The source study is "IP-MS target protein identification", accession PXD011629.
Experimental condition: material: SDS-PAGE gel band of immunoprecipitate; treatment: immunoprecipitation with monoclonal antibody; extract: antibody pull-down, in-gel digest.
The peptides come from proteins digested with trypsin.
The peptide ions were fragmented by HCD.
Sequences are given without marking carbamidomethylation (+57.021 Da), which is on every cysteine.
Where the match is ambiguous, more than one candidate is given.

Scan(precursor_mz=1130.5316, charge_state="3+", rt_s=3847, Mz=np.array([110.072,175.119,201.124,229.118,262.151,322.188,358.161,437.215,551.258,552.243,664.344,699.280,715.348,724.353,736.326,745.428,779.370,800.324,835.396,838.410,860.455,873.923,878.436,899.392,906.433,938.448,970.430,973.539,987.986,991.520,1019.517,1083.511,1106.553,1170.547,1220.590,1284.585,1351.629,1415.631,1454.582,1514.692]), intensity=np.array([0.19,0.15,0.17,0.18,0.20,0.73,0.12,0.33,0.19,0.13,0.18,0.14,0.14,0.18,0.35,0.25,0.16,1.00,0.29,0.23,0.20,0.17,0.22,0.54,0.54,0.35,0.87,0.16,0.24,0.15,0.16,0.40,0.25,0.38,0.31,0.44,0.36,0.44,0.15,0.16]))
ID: KKM[+15.9949]DLIDLEDETIDAEVMNSLAVTM[+15.9949]DDFR
Confidence: firm
Mods: oxidation on M3 and oxidation on M25 | Chemical formula: C142H233N35O54S3 | Theoretical neutral mass: 3388.5724 Da | Mass error: +0.2 ppm | Intensity explained: 88% | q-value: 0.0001 | Order not fixed by the main ion series: K1-I6, E9-T12, I13-D14
Assignments:
* 175.12 = y_1
* 322.19 = y_2
* 437.22 = y_3
* 552.24 = y_4
* 699.28 = y_5
* 800.32 = y_6
* 899.39 = y_7
* 970.43 = y_8
* 1083.51 = y_9
* 1170.55 = y_10
* 1284.59 = y_11
* 1415.63 = y_12
* 1514.69 = y_13
* 745.43 = b_6
* 860.46 = b_7
* 973.54 = b_8
* 724.35 = b_12²⁺
* 838.41 = b_14²⁺
* 873.92 = b_15²⁺
* 938.45 = b_16²⁺
* 987.99 = b_17²⁺
* 736.33 = y_6-CH4SO
* 835.40 = y_7-CH4SO
* 906.43 = y_8-CH4SO
* 1019.52 = y_9-CH4SO
* 1106.55 = y_10-CH4SO
* 1220.59 = y_11-CH4SO
* 1351.63 = y_12-CH4SO
* 715.35 = b_12-H2O²⁺
* 201.12 = int. SL
* 229.12 = int. DL
* 358.16 = int. DLE